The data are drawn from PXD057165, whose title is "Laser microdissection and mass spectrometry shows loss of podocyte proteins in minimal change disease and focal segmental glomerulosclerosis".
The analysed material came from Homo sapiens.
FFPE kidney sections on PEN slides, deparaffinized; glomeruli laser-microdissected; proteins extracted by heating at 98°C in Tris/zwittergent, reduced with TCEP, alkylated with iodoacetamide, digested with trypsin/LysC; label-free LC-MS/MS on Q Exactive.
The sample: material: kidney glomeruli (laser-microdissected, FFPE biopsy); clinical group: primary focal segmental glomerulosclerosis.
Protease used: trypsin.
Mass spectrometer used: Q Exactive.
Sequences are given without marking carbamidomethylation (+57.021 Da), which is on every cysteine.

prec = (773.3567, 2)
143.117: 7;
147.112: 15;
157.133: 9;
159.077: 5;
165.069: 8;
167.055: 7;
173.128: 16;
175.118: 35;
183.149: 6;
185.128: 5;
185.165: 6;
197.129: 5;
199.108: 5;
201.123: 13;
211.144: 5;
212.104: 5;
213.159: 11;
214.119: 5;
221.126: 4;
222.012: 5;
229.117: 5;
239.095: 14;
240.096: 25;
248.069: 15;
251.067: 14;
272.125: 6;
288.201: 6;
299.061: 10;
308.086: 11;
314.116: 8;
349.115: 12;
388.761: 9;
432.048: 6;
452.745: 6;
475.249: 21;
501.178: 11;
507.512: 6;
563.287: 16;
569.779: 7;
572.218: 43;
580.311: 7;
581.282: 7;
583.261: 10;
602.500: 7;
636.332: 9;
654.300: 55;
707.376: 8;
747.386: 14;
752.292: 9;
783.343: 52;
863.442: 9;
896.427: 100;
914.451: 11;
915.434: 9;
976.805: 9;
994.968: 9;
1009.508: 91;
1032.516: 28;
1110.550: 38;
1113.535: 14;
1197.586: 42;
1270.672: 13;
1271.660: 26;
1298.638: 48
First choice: not identified
Observed mass: 1544.699 Da